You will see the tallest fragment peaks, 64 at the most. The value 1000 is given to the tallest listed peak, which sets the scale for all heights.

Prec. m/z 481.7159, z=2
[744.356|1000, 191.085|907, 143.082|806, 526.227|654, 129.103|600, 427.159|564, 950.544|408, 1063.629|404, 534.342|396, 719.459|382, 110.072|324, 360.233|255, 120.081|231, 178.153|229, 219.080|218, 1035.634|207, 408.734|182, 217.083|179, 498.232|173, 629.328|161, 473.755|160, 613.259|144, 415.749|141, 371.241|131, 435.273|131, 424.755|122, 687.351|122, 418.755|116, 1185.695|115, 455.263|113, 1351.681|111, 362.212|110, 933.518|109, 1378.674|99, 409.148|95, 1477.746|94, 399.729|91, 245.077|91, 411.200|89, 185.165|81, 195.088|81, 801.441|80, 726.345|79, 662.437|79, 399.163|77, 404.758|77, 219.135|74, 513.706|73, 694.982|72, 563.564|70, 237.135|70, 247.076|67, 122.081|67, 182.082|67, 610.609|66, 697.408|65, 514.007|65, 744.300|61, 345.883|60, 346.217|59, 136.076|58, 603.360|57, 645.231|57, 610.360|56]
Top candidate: SMDSSHVSL (prob. 99%)
PTMs: none
Precursor error: -0.3 ppm
Bonds covered: 5 of 8
Species: Homo sapiens
Precursor neutral mass: 961.417 Da
Order not fixed by the main ion series: S1-M2, S8-L9
Fragment matches: 219.14 y2, 455.26 y4, 629.33 y6, 744.36 y7, 219.08 b2, 645.23 b6, 744.30 b7, 726.35 y7-H2O, 191.09 a2, 411.20 internal-SSHV, 427.16 internal-DSSH, 110.07 Imm-H
Likely co-fragmented peptide: DEGKVIRF (2+, m/z 482.27): 245.08 b2, 435.27 y3, 534.34 y4, 662.44 y5, 719.46 y6

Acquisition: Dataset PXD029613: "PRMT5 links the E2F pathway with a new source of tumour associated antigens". Sampled organism(s): Homo sapiens. Sample conditions: strain: HCT116; material: colon cancer cells. No protease step here; the peptides were measured undigested. Run on Orbitrap Fusion Lumos.